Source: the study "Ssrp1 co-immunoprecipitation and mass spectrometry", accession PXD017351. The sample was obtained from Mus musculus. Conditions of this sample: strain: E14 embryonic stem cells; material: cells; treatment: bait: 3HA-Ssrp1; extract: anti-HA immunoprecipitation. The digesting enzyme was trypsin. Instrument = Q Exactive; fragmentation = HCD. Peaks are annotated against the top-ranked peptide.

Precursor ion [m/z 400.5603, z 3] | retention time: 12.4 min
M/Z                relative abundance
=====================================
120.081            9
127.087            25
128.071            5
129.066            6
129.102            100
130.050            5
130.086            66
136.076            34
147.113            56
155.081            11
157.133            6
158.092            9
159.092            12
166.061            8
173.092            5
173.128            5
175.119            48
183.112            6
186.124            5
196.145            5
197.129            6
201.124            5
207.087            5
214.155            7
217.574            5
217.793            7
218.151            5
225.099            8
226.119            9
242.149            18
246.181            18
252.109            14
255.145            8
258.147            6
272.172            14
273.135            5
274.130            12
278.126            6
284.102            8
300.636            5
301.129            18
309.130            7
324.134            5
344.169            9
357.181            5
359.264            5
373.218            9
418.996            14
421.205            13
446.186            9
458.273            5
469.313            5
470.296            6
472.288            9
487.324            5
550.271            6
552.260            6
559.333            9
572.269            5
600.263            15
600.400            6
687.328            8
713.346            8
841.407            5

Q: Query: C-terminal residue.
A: Lysine (K).

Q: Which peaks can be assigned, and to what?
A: 147.11 is y1 | 246.18 is y2 | 359.26 is y3 | 487.32 is y4 | 155.08 is b2 | 600.26 is b6 | 300.64 is b6²⁺ | 713.35 is b7 | 357.18 is b7²⁺ | 841.41 is b8 | 421.21 is b8²⁺ | 129.10 is y1-H2O | 130.09 is y1-NH3 | 469.31 is y4-H2O | 470.30 is y4-NH3 | 274.13 is b3-H2O | 127.09 is a2 | 572.27 is a6 | 309.13 is internal HNG | 446.19 is internal HNGH

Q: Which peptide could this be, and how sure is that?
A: GPHNGHIQIVK [secure]

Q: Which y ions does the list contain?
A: y1, y2, y3 and y4.